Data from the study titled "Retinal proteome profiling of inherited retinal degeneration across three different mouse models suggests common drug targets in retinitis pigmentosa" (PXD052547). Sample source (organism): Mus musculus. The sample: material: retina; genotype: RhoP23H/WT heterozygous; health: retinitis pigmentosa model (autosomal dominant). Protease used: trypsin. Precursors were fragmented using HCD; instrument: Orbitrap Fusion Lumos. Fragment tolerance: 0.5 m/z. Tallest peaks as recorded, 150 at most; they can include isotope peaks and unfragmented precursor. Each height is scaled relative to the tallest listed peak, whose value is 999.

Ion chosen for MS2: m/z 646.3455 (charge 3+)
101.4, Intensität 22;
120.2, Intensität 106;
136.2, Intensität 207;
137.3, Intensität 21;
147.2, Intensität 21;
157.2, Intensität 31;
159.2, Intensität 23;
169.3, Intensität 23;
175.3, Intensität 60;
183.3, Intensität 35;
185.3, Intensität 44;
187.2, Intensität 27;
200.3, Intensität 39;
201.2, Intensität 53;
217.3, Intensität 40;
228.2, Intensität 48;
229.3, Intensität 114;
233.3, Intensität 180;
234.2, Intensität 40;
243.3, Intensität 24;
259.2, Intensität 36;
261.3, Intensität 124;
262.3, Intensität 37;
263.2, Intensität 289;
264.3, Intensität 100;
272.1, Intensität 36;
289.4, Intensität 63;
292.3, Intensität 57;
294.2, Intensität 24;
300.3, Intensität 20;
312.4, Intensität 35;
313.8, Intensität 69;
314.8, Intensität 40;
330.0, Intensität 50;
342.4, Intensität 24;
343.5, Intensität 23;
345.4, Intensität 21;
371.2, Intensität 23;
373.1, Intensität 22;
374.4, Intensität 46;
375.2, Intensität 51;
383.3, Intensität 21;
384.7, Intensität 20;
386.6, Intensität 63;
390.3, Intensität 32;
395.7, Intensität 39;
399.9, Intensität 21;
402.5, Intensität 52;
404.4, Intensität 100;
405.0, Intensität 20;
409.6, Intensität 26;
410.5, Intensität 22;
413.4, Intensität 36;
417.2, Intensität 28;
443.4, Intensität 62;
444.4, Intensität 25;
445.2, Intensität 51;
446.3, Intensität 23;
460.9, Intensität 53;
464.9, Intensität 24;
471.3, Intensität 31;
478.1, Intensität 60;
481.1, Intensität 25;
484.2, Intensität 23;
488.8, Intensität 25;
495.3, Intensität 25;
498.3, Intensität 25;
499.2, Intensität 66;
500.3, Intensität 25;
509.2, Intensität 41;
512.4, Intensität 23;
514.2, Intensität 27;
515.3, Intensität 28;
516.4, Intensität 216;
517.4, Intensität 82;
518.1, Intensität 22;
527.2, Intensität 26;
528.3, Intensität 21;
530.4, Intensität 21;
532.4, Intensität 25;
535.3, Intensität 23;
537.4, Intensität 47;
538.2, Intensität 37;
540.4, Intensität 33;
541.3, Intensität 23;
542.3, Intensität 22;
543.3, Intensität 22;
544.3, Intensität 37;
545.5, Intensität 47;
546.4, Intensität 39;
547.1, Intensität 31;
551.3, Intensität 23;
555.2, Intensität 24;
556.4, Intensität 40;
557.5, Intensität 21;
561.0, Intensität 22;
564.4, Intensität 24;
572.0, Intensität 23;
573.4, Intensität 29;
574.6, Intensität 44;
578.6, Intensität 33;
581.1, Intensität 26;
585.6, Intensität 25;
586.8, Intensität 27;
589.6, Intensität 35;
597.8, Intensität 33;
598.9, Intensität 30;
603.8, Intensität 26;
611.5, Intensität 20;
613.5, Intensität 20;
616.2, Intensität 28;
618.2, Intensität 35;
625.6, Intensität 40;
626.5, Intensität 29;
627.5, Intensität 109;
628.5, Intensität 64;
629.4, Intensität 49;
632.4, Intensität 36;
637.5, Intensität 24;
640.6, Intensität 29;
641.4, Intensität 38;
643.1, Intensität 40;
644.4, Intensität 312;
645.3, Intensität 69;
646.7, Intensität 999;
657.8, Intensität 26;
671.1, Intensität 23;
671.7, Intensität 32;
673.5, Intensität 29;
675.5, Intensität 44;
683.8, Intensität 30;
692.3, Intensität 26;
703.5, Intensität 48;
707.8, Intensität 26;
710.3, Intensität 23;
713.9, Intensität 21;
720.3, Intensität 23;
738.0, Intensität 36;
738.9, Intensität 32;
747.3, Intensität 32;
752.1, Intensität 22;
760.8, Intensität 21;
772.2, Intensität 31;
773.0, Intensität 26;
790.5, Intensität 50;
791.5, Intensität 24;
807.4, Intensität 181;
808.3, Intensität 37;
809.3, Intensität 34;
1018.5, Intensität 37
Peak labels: 175.3: y1; 289.4: y2; 516.4: y4; 807.4: y6; 404.4: y6(2+); 518.1: y8(2+); 618.2: y10(2+); 261.3: b2; 374.4: b3; 445.2: b4; 703.5: b6; 790.5: b7; 233.3: a2; 120.2: imm F; 136.2: imm Y; 517.4: y4 isotope; 791.5: b7 isotope; 808.3: y6 isotope
Candidate sequences:
#1 FLLAEESLNIYQNLNR - 99%
Chemical formula: C87H137N23O27; Calculated mass: 1936.0054 Da; Share of listed intensity explained: 21%; Bond coverage: 10 of 15; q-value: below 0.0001; Organism: Mus musculus